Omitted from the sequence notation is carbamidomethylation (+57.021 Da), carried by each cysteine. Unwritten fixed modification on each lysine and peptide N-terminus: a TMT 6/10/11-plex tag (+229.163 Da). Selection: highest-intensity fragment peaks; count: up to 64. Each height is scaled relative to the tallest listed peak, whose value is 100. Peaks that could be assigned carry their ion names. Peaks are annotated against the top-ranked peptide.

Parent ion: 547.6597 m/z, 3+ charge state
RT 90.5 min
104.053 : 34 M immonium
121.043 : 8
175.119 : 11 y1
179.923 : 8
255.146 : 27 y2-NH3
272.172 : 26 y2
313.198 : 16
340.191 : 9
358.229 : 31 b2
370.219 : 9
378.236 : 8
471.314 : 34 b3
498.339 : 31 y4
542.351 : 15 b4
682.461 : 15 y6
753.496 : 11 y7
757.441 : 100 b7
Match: GALATGGMAALLLPR
Estimated confidence: very strong
Other candidates: n/a
Mods: only the fixed ones; Elemental formula: C70[13C]4H130N19[15N]O19S; Calculated mass: 1639.9646 Da; Error: -4.5 ppm; Intensity explained: 85%; Backbone bonds with an ion: 9 of 14; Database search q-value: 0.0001; Protein match: malate synthase (ugl, A0A0R4IAX5); Position in protein: 320-334; Neutral mass: 1639.957 Da

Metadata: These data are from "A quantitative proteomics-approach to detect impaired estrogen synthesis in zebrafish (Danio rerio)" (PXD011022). The sample material stems from Danio rerio. Sample conditions: material: liver; time: 21 days exposure. The peptides result from digestion with trypsin. Instrument | Q Exactive.